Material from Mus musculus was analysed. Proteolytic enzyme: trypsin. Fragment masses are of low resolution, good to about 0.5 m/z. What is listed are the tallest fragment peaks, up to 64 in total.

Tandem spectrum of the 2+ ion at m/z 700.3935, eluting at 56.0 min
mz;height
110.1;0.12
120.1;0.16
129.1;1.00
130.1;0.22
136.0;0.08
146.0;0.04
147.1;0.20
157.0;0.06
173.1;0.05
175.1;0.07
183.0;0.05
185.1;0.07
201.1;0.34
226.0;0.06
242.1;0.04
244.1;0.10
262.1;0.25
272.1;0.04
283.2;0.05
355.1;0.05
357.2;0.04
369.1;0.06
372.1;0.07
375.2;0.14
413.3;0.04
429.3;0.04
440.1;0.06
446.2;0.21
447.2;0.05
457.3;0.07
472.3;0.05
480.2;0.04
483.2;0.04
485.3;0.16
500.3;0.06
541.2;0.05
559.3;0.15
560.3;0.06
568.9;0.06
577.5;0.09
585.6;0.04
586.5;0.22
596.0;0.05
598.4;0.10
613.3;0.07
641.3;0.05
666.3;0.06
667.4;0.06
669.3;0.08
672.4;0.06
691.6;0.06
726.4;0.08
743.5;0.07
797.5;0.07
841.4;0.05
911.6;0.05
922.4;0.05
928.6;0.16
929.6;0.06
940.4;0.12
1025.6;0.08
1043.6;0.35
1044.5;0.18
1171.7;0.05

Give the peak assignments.
* 147.1 = y1
* 244.1 = y2
* 357.2 = y3
* 472.3 = y4
* 201.1 = b2
* 457.3 = b4
* 586.5 = b5
* 928.6 = b8
* 1043.6 = b9
* 129.1 = y1-H2O
* 797.5 = y7-NH3
* 183.0 = b2-H2O
* 440.1 = b4-NH3
* 669.3 = b6-H2O
* 911.6 = b8-NH3
* 1025.6 = b9-H2O
* 173.1 = a2
* 429.3 = a4
* 691.6 = precursor-H2O²⁺
* 929.6 = b8 isotope
* 1044.5 = b9 isotope

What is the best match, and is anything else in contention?
EAQKETIKDLPK - 95%

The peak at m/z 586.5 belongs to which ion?
Assignment for m/z 586.5: b5, i.e. the first 5 residues (EAQKE), charge 1+.

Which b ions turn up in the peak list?
b2, b4, b5, b8 and b9.